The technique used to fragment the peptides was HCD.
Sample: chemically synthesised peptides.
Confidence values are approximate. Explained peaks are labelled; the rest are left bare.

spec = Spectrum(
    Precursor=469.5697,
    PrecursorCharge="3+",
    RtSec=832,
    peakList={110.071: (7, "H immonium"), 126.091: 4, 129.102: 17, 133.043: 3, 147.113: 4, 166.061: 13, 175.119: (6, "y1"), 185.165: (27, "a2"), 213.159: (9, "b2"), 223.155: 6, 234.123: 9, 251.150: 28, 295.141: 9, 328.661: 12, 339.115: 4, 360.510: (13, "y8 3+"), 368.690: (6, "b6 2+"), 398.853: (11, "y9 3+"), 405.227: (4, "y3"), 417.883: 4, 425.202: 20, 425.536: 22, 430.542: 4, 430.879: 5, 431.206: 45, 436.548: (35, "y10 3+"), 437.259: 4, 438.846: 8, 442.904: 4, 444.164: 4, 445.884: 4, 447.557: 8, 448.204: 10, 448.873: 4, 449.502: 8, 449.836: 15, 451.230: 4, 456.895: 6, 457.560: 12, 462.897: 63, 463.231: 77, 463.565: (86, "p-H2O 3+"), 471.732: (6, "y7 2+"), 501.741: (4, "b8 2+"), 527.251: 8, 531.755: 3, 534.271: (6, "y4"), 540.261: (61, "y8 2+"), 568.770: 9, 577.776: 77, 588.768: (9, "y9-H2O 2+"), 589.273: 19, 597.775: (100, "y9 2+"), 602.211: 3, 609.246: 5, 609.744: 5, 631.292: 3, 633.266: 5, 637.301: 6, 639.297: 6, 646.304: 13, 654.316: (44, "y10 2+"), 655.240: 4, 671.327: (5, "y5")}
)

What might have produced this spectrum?
1. VLDHRDHEMVR (high, 99%)